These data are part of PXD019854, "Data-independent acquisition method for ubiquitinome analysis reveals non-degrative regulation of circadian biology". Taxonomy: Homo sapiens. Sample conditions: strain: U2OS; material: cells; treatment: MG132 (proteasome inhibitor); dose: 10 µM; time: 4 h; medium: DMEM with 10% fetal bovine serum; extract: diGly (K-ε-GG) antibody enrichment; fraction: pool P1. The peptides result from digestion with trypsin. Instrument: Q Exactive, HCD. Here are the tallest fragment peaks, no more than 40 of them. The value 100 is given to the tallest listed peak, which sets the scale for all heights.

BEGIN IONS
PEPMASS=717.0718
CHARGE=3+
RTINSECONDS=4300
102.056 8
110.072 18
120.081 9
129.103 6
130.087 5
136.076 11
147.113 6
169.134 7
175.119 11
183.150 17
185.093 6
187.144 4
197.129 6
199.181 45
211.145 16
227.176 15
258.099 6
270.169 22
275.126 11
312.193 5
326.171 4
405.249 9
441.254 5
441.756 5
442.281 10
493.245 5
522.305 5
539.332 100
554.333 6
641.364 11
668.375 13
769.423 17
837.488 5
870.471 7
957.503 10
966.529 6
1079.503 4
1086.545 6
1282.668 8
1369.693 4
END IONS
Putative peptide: LLPLTK(gg)SPVESTTEPPAVR (0.90)
Modified residues: a diglycine remnant of ubiquitin on K6 | Formula: C95H161N25O31 | Theoretical neutral mass: 2148.1790 Da | Mass error: +6.8 ppm | Intensity explained: 76% | Protein's organism: Homo sapiens | Neutral mass: 2148.194 Da | Order not shown by the fragments: P3-K6, P8-V9, P16-V18
What each peak is:
m/z 102.056: imm(E)
m/z 169.134: internal PV-28
m/z 175.119: y1
m/z 183.150: internal LP-28
m/z 185.093: internal SP
m/z 197.129: internal PV
m/z 199.181: a2
m/z 211.145: internal LP
m/z 227.176: b2
m/z 270.169: y5^2
m/z 312.193: internal PLT
m/z 326.171: internal PVE
m/z 442.281: y4
m/z 522.305: y5-17
m/z 539.332: y5
m/z 554.333: internal PLTK(gg)
m/z 641.364: internal PLTK(gg)S
m/z 668.375: y6
m/z 769.423: y7
m/z 870.471: y8
m/z 957.503: y9
m/z 1086.545: y10
m/z 1282.668: y12
m/z 1369.693: y13